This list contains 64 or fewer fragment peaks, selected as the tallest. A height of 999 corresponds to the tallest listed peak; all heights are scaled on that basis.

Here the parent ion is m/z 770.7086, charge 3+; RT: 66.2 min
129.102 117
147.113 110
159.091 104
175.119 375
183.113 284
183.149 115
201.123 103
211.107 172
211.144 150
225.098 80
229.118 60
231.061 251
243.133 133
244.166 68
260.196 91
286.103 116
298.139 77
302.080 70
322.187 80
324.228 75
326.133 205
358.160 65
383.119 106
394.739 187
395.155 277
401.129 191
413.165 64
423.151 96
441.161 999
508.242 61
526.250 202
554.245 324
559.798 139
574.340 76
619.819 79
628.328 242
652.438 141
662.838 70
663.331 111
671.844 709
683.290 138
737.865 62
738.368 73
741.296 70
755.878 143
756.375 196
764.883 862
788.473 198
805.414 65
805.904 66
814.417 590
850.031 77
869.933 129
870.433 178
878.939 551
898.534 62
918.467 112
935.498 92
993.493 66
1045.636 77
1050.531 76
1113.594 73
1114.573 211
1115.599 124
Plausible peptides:
- [Gln->pyro-Glu]-QVDDLEVWSHTNDTIGSVRR | 99%
Mods: cyclisation to pyroglutamate on the N-terminus | Mass error: +0.1 ppm | Source protein: Ubiquitin carboxyl-terminal hydrolase 9X (USP9X, Q93008) | Protein positions: 898-917 | Protein's organism: Homo sapiens | Precursor neutral mass: 2309.104 Da
What each peak is:
ion	m/z
imm W	159.091
y1	175.119
a2	183.113
int DL-CO	201.123
b2	211.107
int SH	225.098
int DL	229.118
int DD	231.061
int LE	243.133
a3	298.139
b3	326.133
int DLE	358.160
y7^2	394.739
a4	413.165
b4-H2O	423.151
b4	441.161
a5	526.250
b5	554.245
y10^2	559.798
y5	574.340
y11-NH3^2	619.819
y11^2	628.328
y12-H2O^2	662.838
y12-NH3^2	663.331
y12^2	671.844
b6	683.290
y13-H2O^2	755.878
y13-NH3^2	756.375
y13^2	764.883
y7	788.473
y14-H2O^2	805.414
y14-NH3^2	805.904
y14^2	814.417
y15-H2O^2	869.933
y15-NH3^2	870.433
y15^2	878.939

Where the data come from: Taxonomy: Homo sapiens. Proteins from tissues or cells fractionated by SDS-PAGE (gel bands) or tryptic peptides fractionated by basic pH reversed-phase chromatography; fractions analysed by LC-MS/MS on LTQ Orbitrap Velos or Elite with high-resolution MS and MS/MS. Recorded for this sample: clinical group: histologically normal; time: fetal; material: gut; extract: basic reversed-phase peptide fractionation; method: basic reversed-phase fractionation, LTQ Orbitrap Elite; fraction: 08. The protein sample was treated with trypsin for digestion. The data were collected using HCD fragmentation.